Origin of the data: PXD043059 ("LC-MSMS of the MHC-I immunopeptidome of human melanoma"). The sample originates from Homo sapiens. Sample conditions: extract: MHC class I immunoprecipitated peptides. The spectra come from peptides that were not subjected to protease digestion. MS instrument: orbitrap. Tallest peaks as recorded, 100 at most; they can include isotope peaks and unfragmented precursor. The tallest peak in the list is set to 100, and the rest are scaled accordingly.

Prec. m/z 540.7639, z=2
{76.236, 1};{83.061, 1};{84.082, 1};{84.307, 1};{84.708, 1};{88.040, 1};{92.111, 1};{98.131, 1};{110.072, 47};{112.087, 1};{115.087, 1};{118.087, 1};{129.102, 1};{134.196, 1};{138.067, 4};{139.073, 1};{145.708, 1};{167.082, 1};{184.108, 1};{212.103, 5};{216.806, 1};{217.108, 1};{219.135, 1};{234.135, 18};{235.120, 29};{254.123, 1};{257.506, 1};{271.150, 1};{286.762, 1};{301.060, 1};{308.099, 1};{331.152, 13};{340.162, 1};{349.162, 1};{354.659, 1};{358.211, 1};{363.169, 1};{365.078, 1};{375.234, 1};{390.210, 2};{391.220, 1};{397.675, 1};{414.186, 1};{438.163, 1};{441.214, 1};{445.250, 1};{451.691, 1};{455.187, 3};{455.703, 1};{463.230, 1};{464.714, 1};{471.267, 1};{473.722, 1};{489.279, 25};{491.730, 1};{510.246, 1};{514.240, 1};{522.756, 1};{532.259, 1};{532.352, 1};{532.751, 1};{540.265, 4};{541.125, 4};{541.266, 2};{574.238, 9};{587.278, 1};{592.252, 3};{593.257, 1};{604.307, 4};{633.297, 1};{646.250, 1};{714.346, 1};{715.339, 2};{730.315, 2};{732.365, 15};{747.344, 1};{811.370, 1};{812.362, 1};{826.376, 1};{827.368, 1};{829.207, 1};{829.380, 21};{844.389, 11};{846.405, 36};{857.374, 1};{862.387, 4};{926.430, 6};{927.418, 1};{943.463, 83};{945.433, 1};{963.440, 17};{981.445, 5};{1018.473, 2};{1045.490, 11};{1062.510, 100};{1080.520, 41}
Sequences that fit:
* HPNQDNRTV (99%)
Modifications: none
Calculated mass: 1079.5108 Da
Error: +2.2 ppm
Bonds covered: 8 of 8
Protein: Protein capicua homolog (CIC, Q96RK0)
Protein positions: 1131-1139
Peak assignments:
- y1, 118.087
- y2, 219.135
- y3, 375.234
- y4, 489.279
- y5, 604.307
- y6, 732.365
- y7, 846.405
- y8, 943.463
- b2, 235.120
- b3, 349.162
- b5, 592.252
- b7, 862.387
- b8, 963.440
- y3-NH3, 358.211
- y4-H2O, 471.267
- y5-NH3, 587.278
- y6-NH3, 715.339
- y7-NH3, 829.380
- y8-NH3, 926.430
- y8-H2O 2+, 463.230
- b2-H2O, 217.108
- b3-H2O, 331.152
- b5-H2O, 574.238
- b7-H2O, 844.389
- b8-H2O, 945.433
- precursor, 1080.520
- internal-PN-CO, 184.108
- internal-PN, 212.103
- internal-NR, 271.150
- internal-PNQ, 340.162
- internal-PNQD, 455.187
- internal-QDNR, 514.240
- immonium D, 88.040
- immonium H, 110.072
- immonium R-NH3, 112.087
- b5 isotope, 593.257